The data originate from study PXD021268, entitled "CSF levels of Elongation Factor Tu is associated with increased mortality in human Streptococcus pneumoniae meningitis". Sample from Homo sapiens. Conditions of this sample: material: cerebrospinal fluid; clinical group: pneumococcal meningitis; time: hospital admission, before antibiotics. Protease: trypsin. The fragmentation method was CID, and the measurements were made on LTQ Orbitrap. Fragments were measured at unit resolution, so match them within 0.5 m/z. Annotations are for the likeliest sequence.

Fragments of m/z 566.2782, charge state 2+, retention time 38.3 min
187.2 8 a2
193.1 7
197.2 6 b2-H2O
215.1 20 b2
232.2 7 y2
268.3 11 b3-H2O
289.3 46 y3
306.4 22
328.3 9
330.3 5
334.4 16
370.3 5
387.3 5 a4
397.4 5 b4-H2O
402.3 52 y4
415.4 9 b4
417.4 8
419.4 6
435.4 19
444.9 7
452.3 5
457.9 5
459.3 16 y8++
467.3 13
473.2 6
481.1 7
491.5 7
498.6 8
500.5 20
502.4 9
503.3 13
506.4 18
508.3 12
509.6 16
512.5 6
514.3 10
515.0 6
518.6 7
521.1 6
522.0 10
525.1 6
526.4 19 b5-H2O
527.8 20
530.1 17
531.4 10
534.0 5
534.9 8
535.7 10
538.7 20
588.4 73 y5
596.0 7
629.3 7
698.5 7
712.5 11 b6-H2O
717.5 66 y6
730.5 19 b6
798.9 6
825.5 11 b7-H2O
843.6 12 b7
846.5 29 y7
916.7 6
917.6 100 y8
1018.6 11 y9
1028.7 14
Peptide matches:
- LTAEEWLGGR | secure, 99%
PTMs: none | Formula: C50H78N14O16 | Monoisotopic mass: 1130.5720 Da | Cleavages seen: 8 of 9 | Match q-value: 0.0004 | Protein match: Coronin-1A (CORO1A, P31146) | Location: 374-383 | Observed mass: 1130.542 Da